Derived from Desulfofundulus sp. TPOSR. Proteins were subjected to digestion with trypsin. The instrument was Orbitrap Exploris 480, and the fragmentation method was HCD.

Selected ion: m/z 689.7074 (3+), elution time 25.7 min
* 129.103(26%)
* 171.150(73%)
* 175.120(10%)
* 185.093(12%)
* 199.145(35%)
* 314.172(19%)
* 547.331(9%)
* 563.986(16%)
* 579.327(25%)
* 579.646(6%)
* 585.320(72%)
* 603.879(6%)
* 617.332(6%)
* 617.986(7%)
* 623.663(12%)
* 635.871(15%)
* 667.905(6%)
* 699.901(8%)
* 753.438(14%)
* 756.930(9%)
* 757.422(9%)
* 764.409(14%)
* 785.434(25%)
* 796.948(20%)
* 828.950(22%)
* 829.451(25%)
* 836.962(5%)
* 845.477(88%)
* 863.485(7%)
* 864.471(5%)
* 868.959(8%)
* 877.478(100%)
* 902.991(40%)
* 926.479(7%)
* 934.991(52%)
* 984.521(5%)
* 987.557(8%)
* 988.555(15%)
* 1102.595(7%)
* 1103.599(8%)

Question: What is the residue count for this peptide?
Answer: It has 19 residues.

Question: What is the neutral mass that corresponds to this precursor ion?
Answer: First m/z − 1.00728, then × 3: 2066.100 Da.

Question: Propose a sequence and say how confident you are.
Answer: VVDPSGNQLGIM[+15.9949]PVREALR [0.99]

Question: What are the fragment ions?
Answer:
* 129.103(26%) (unknown)
* 171.150(73%) (a2+)
* 175.120(10%) (y1+)
* 185.093(12%) (internal PS)
* 199.145(35%) (b2+)
* 314.172(19%) (b3+)
* 547.331(9%) (y10-CH4SO++)
* 563.986(16%) (unknown)
* 579.327(25%) (y10++)
* 579.646(6%) (unknown)
* 585.320(72%) (y16+++)
* 603.879(6%) (unknown)
* 617.332(6%) (unknown)
* 617.986(7%) (unknown)
* 623.663(12%) (y17+++)
* 635.871(15%) (y11++)
* 667.905(6%) (y12-CH4SO++)
* 699.901(8%) (y12++)
* 753.438(14%) (y14-CH4SO++)
* 756.930(9%) (unknown)
* 757.422(9%) (unknown)
* 764.409(14%) (unknown)
* 785.434(25%) (y14++)
* 796.948(20%) (y15-CH4SO++)
* 828.950(22%) (y15++)
* 829.451(25%) (y15++ isotope)
* 836.962(5%) (unknown)
* 845.477(88%) (y16-CH4SO++)
* 863.485(7%) (unknown)
* 864.471(5%) (unknown)
* 868.959(8%) (y16-NH3++)
* 877.478(100%) (y16++)
* 902.991(40%) (y17-CH4SO++)
* 926.479(7%) (y17-NH3++)
* 934.991(52%) (y17++)
* 984.521(5%) (y18++)
* 987.557(8%) (unknown)
* 988.555(15%) (unknown)
* 1102.595(7%) (unknown)
* 1103.599(8%) (unknown)